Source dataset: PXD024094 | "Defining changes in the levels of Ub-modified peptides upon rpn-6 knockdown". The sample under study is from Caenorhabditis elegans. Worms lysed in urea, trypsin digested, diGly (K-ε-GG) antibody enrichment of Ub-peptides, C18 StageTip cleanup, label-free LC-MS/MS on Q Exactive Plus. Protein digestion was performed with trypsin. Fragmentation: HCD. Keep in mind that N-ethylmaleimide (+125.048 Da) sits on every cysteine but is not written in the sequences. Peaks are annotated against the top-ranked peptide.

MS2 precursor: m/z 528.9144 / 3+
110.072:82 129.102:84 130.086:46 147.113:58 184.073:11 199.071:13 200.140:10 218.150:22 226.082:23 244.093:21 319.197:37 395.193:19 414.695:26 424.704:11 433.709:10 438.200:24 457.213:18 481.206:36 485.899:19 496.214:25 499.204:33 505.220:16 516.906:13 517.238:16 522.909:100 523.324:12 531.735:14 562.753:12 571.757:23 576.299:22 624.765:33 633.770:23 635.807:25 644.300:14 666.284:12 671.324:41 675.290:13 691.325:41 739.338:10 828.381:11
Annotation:
147.11  y(1) +K
218.15  y(2) +A
319.20  y(3) +T
576.30  y(6) +AAD
691.33  y(7) +D
828.38  y(8) +H
414.70  y(8)++
571.76  y(11)++ +ENA
635.81  y(12)++ +K
671.32  y(13)++ +A
485.90  y(14)+++ +N
244.09  b(2) +EN
505.22  b(9)++
633.77  b(12)++ +AAD
129.10  y(1)-H2O
130.09  y(1)-NH3
200.14  y(2)-H2O
562.75  y(11)-H2O++
226.08  b(2)-H2O
739.34  b(7)-H2O
496.21  b(9)-H2O++
531.74  b(10)-H2O++
624.77  b(12)-H2O++
675.29  b(13)-H2O++
522.91  p-H2O+++
110.07  immonium H
ID: ENAKENAHDAADTAK, confident, 99%
Formula: C63H101N21O27
Calculated mass: 1583.7176 Da
Error: +2.4 ppm
Backbone bonds with an ion: 10 of 14
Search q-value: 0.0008
Source protein: Plant Late Embryo Abundant (LEA) related (lea-1, H2FLL1)
Location: 265-279
Precursor neutral mass: 1583.721 Da